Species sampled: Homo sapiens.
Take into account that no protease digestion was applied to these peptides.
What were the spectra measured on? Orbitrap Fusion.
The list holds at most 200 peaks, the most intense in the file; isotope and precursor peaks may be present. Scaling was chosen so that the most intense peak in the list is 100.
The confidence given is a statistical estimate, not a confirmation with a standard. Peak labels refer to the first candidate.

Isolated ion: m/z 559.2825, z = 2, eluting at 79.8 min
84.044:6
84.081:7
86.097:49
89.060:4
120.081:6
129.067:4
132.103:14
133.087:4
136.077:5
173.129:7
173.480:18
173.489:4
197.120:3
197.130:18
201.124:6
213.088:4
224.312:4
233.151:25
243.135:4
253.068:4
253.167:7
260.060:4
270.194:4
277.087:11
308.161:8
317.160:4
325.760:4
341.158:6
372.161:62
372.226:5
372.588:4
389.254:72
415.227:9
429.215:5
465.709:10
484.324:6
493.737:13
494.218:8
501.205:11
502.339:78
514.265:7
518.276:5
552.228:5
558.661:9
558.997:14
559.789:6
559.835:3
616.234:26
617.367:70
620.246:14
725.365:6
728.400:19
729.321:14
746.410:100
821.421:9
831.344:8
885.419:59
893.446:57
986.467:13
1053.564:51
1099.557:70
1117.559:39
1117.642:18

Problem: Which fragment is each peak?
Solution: y1 +L = 132.103; y2 +T = 233.151; y3 +R = 389.254; y4 +L = 502.339; y5 +D = 617.367; y6 +E = 746.410; y7 +M[Oxidation] = 893.446; b3 +[Gln->pyro-Glu]-QIM[Oxidation] = 372.161; b4 +E = 501.205; b5 +D = 616.234; b6 +L = 729.321; b7 +R = 885.419; b8 +T = 986.467; b8²⁺ = 493.737; y3-NH3 = 372.226; y4-H2O = 484.324; y6-H2O = 728.400; b3-CH4SO = 308.161; b7-CH4SO = 821.421; a1 = 84.044; a2 = 197.130; precursor = 1117.559; internal LR = 270.194; internal M[Oxidation]E = 277.087; internal EDLR = 514.265; immonium L/I = 86.097

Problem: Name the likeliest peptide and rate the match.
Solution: [Gln->pyro-Glu]-QIM[Oxidation]EDLRTL (prob. 99%)